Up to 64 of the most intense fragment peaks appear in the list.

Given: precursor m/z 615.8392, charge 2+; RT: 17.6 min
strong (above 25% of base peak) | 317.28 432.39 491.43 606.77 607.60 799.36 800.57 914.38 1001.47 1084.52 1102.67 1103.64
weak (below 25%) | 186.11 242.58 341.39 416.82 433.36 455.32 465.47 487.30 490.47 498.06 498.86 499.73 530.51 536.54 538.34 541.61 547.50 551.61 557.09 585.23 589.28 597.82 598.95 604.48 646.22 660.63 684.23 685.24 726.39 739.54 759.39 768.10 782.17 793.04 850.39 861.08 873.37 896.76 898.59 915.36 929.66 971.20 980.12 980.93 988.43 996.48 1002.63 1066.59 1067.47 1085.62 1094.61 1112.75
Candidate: KTGANLVDDGLK [0.99]
Formula: C52H91N15O19; Share of listed intensity explained: 64%; Cleavages seen: 9 of 11; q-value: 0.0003
Annotation: parent-NH3^2 607.60, parent-H2O^2 606.77, y11 1102.67, b8 799.36, y4 432.39, b9 914.38, y10 1001.47, y3 317.28, b11 1084.52, y11 M+1 1103.64, y10 M+1 1002.63, y8 873.37, b9 M+1 915.36, b11 M+1 1085.62, y7 759.39, y5 547.50, y6 646.22, b11-H2O 1066.59, b6 585.23, b7 684.23, y4 M+1 433.36, b5-NH3 455.32

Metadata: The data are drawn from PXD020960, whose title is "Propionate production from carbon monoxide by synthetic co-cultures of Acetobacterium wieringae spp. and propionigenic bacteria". Organisms in this study: Acetobacterium wieringae and Anaerotignum neopropionicum DSM 3847. Digestion of the proteins employed trypsin. Acquisition: CID on LTQ Orbitrap. The fragment scans are low resolution (about ±0.5 m/z).